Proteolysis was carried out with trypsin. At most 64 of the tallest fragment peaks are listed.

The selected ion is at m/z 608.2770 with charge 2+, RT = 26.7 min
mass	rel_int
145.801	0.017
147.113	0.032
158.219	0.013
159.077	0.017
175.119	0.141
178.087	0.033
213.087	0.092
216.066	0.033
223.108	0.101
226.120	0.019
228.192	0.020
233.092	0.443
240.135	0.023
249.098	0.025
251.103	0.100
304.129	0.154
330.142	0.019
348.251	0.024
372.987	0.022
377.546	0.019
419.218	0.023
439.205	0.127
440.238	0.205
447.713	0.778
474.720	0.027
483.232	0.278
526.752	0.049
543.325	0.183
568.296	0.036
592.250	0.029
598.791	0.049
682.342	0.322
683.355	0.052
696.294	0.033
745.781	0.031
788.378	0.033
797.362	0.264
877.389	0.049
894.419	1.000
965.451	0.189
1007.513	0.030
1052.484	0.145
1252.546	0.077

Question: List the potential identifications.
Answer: YSAPDNQHQR
Match confidence: secure, 99%
Runners-up: n/a

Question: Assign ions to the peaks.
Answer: y(1) at 175.119, y(3) at 440.238, y(4) at 568.296, y(5) at 682.342, y(6) at 797.362, y(7) at 894.419, y(7)^2+ at 447.713, y(8) at 965.451, y(8)^2+ at 483.232, y(9) at 1052.484, y(9)^2+ at 526.752, b(2) at 251.103, y(7)-NH3 at 877.389, y(7)-NH3^2+ at 439.205, y(8)-NH3^2+ at 474.720, b(2)-H2O at 233.092, b(3)-H2O at 304.129, a(2) at 223.108, SA internal at 159.077, PD internal at 213.087, PDNQH internal at 592.250